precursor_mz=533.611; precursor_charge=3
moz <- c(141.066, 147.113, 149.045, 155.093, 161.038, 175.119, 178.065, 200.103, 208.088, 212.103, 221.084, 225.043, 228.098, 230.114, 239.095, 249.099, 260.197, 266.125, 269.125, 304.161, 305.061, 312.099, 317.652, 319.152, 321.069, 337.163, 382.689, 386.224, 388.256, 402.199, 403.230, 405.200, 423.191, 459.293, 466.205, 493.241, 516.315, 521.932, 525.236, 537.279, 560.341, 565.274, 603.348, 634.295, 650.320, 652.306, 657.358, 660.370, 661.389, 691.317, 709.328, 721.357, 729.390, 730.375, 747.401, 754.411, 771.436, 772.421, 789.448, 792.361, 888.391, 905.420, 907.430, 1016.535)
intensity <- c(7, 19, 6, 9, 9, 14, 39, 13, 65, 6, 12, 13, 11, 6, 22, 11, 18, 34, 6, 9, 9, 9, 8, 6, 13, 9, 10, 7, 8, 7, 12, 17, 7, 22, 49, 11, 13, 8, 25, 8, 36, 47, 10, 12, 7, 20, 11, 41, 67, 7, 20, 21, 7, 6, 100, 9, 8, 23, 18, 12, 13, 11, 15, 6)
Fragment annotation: y1 147.113, y2 260.197, y3 388.256, y4 459.293, y5 560.341, y6 661.389, y7 789.448, b2 266.125, b3 337.163, b4 466.205, b5 565.274, b6 652.306, b7 709.328, y7-H2O 771.436, y7-NH3 772.421, y7-H2O++ 386.224, y10-H2O 1016.535, b2-NH3 249.099, b3-H2O 319.152, b6-H2O 634.295, b6-H2O++ 317.652, b7-H2O 691.317, b8-H2O 792.361, a5 537.279, internal QA 200.103, internal TQ-H2O 212.103, internal TQ 230.114, internal QTTA 402.199
Best hit: HQAEVSGTQTTAQLK
Estimated confidence: 99%
Also possible: none in contention
Chemical formula: C66H111N21O25 | Matched intensity: 46% | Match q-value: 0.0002 | From protein: Neuronal cell adhesion molecule (Nrcam, Q810U4) | Location: 690-704 | Taxon: Mus musculus | Measured neutral mass: 1597.811 Da | Stretches of unproven order: H1-Q2
Probable second peptide in the scan: C(cam)C(cam)SGSLVER (2+), giving y1 175.119, y2 304.161, b2 321.069, y3 403.230, y4 516.315, y5 603.348, y6 660.370, y7 747.401, y8 907.430

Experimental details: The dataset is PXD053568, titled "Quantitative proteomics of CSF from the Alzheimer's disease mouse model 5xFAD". The sample was obtained from Mus musculus. The sample: material: cerebrospinal fluid. Proteins were subjected to digestion with trypsin. These are HCD spectra acquired on Q Exactive HF.